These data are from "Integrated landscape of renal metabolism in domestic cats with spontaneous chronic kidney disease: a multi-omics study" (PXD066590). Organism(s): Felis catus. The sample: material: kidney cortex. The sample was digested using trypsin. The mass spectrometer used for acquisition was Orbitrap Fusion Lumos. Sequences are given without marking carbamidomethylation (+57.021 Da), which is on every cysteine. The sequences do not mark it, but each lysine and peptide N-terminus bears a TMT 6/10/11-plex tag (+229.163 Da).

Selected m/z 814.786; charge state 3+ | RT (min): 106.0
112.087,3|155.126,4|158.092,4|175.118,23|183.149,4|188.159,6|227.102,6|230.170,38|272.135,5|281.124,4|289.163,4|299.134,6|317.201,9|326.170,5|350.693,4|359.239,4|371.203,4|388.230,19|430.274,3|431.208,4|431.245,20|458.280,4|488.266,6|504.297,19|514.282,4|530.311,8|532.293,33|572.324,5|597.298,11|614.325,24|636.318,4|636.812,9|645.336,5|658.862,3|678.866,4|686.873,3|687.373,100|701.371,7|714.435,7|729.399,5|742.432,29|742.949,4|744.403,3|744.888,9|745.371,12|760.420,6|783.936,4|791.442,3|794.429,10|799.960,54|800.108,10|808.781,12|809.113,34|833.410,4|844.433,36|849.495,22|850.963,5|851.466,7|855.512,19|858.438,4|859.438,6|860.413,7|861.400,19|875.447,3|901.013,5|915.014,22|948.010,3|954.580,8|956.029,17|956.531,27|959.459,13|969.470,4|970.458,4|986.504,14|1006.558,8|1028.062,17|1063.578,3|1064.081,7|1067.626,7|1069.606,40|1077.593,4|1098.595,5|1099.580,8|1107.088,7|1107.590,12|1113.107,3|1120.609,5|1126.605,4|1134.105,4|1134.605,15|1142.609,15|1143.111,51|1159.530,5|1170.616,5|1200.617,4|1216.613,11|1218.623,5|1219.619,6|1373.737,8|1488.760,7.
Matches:
* SNTPILVDGKDVMPEVNR - secure
Calculated mass: 2441.3354 Da | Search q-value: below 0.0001 | Organism: Felis catus | Neutral mass: 2441.336 Da
Fragment matches:
687.373: y10^2
799.960: b11^2
1069.606: b8
230.170: cleaved tag
844.433: y7
809.113: parent-17^3
532.293: b3
742.432: b5
956.531: y15^2 M+1
614.325: y5
175.118: y1
915.014: b13^2
849.495: b12^2
431.245: b2
504.297: a3
388.230: y3
855.512: b6
1028.062: b15^2
956.029: y15^2
959.459: y8
808.781: parent-18^3
745.371: y6
597.298: y5-17
744.888: y11^2
317.201: b1
1006.558: y16^2
1373.737: y10
530.311: internal DGK
954.580: b7
714.435: a5
1488.760: y11
851.466: y13^2 M+1
1064.081: y17^2 M+1
227.102: internal PE
326.170: internal PEV
272.135: y2-17
850.963: y13^2
645.336: internal DGKD
678.866: y10-17^2
158.092: y1-17
514.282: b3-18
371.203: y3-17
1077.593: b16^2
289.163: y2
1063.578: y17^2
791.442: b11-17^2
658.862: y9^2
112.087: imm(R-17)